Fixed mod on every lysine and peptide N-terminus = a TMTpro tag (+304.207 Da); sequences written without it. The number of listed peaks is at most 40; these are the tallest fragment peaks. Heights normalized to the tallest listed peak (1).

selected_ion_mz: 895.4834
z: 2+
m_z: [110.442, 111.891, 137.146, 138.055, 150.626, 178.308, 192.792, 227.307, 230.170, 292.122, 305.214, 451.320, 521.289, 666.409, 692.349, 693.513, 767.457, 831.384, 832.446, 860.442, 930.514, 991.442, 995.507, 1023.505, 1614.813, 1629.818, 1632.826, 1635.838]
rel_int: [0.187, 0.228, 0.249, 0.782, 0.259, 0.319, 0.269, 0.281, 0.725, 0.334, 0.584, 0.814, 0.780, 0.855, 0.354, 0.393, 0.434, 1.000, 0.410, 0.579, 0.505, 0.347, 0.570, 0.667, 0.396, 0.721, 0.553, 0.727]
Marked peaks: y3 = 666.409, y1 = 451.320, b2 = 521.289, b7 = 1023.505, intact tag = 305.214, b6 = 860.442, a7 = 995.507, y5 = 930.514, y4 = 767.457, a6 = 832.446, b4 = 692.349
Sequences that fit:
* TDNGPAYTSQK, 99%
Calculated monoisotopic mass: 1788.9503 Da; Precursor mass error: +1.1 ppm; Intensity explained: 46%; Backbone bonds with an ion: 6 of 10; Observed mass: 1788.952 Da; Order not shown by the fragments: T1-D2, N3-G4, P5-A6, S9-Q10

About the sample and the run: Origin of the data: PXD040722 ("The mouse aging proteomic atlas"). Organism: Mus musculus. The sample: strain: C57BL/6J; genotype: wild type; mixed in run: ages 6, 15, 24 and 30 months. Protease used: trypsin. Analysis was carried out on Orbitrap Fusion Lumos.